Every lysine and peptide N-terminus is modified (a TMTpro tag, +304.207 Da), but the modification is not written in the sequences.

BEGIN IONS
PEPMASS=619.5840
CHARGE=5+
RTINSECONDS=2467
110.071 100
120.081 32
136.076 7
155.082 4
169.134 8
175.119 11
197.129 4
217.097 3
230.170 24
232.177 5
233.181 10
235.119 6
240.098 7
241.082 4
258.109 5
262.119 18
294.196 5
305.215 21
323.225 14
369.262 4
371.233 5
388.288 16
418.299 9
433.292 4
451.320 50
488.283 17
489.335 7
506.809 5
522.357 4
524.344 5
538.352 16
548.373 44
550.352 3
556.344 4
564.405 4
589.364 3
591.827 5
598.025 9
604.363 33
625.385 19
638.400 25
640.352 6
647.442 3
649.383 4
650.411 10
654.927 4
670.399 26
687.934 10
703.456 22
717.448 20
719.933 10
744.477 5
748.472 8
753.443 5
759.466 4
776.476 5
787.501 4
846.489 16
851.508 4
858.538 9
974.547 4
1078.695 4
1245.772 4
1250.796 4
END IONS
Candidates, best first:
  KQM[+15.9949]VIDVLHPGKATVPK	0.99
PTMs: oxidation on M3
Elemental formula: C116[13C]28H245N27[15N]8O35S
Matched intensity: 44%
Backbone bonds with an ion: 12 of 16
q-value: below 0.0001
Protein match: Small ribosomal subunit protein eS24 (RPS24, P62847)
Neutral mass: 3092.884 Da
Fragment annotation:
- 451.32: y1
- 548.37: y2
- 647.44: y3
- 654.93: y7++
- 703.46: y8++
- 369.26: b1++
- 433.29: b2++
- 506.81: b3++
- 556.34: b4++
- 670.40: b6++
- 719.93: b7++
- 776.48: b8++
- 155.08: internal PG
- 169.13: internal VP-CO
- 197.13: internal VP
- 235.12: internal HP
- 759.47: internal PGKAT
- 858.54: internal PGKATV
- 110.07: immonium H
- 305.22: cleaved tag

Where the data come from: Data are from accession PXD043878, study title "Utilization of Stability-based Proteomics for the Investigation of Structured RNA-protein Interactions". Species: Homo sapiens. Digestion of the proteins employed trypsin. How were the spectra acquired? On Orbitrap Exploris 480, using HCD.